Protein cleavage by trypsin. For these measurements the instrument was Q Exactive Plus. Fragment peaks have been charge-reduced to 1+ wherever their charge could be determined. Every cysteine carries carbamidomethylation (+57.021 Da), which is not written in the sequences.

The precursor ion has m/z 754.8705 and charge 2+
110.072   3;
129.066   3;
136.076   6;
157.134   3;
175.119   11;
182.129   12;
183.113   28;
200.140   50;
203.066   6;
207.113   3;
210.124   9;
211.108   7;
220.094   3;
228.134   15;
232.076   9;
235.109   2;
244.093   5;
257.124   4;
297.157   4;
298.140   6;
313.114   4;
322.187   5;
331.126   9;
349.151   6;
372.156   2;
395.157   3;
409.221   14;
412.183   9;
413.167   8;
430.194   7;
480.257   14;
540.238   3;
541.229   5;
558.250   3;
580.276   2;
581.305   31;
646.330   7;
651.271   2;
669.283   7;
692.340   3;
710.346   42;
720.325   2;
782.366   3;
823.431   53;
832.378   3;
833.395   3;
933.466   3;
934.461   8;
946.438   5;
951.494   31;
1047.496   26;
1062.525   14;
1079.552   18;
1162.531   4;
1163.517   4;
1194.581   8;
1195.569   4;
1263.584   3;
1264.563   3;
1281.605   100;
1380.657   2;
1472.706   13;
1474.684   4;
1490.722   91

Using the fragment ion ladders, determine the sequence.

Neutral mass 1507.726 Da (precursor m/z 754.8705, 2+).

The y ions, taken from the C-terminus, build up from water plus a proton (19.018):
y1 175.119: +156.101 = R
y2 322.187: +147.068 = F
y3 409.221: +87.034 = S
y4 480.257: +71.036 = A
y5 581.305: +101.048 = T
y6 710.346: +129.041 = E
y7 823.431: +113.085 = L/I
y8 951.494: +128.063 = Q
y9 1079.552: +128.058 = Q
y10 1194.581: +115.029 = D
y11 1281.605: +87.024 = S
y12 1380.657: +99.052 = V
Remaining mass between the last y ion and MH+: 128.08 = Q

b series from the N-terminal end, starting value H+ (1.007):
b2 228.134: +227.127 = possibly A + R, or L/I + N, or Q + V
b4 430.194: +202.060 = possibly A + M, or D + S
b5 558.250: +128.056 = Q

This spectrum was matched to QVSDQQLETASFR, which has a computed mass of 1507.727 Da. Note that the steps do not separate L from I.

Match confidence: 99%
Peak annotations:
m/z 1281.605: y11
m/z 823.431: y7
m/z 200.140: a2
m/z 710.346: y6
m/z 581.305: y5
m/z 951.494: y8
m/z 1079.552: y9
m/z 228.134: b2
m/z 480.257: y4
m/z 409.221: y3
m/z 1062.525: y9-17
m/z 175.119: y1
m/z 412.183: b4-18
m/z 331.126: int. SDQ
m/z 210.124: b2-18
m/z 1194.581: y10
m/z 934.461: y8-17
m/z 413.167: b4-17
m/z 669.283: b6-17
m/z 211.108: b2-17
m/z 430.194: b4
m/z 298.140: b3-17
m/z 203.066: int. SD
m/z 541.229: b5-17
m/z 244.093: int. DQ
m/z 322.187: y2
m/z 313.114: int. SDQ-18
m/z 257.124: int. QQ
m/z 297.157: b3-18
m/z 782.366: b7-17
m/z 540.238: b5-18
m/z 933.466: y8-18
m/z 207.113: int. SF-28
m/z 1263.584: y11-18
m/z 1264.563: y11-17
m/z 558.250: b5
m/z 692.340: y6-18
m/z 235.109: int. SF
m/z 1380.657: y12